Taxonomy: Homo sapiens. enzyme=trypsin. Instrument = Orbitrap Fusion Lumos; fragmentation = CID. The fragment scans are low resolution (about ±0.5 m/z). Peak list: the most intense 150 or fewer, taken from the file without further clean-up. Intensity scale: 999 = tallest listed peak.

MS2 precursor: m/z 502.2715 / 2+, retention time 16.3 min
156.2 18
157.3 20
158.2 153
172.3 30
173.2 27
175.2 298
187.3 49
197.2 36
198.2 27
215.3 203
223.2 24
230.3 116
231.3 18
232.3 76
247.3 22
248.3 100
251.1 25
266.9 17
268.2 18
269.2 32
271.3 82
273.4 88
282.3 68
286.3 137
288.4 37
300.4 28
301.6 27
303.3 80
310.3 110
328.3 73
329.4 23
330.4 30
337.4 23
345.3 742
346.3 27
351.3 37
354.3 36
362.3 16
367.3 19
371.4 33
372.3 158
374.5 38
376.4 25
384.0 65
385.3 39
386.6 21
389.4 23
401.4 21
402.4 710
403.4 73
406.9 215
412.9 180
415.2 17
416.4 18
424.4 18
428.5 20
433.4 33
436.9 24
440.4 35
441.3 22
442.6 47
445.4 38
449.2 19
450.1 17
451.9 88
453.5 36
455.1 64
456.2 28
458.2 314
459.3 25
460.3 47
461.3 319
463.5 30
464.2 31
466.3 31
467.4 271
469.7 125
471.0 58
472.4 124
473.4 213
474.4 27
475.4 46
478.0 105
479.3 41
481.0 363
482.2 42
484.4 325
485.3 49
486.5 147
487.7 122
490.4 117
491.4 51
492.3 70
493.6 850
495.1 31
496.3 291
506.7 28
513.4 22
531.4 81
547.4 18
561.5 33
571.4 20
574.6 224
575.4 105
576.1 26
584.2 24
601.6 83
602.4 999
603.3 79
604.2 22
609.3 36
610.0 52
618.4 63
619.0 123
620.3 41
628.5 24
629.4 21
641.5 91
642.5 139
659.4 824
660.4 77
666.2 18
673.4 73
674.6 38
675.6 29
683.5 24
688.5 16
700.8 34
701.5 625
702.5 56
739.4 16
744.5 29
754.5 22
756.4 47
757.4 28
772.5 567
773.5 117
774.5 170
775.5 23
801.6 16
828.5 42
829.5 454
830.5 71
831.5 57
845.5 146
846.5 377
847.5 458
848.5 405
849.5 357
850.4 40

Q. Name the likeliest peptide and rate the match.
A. (+229.16)-DQEVAGR, probability 99%

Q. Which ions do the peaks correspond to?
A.
158.2  y1-NH3
175.2  y1
215.3  y2-NH3
232.3  y2
286.3  y3-NH3
303.3  y3
345.3  b1
385.3  y4-NH3
402.4  y4
403.4  y4 iso1
445.4  a2
473.4  b2
474.4  b2 iso1
493.6  parent-H2O^2
531.4  y5
602.4  b3
603.3  b3 iso1
641.5  y6-H2O
642.5  y6-NH3
659.4  y6
660.4  y6 iso1
683.5  b4-H2O
701.5  b4
702.5  b4 iso1
754.5  b5-H2O
772.5  b5
773.5  b5 iso1
829.5  b6
830.5  b6 iso1

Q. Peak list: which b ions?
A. b1, b2, b3, b4, b5 and b6.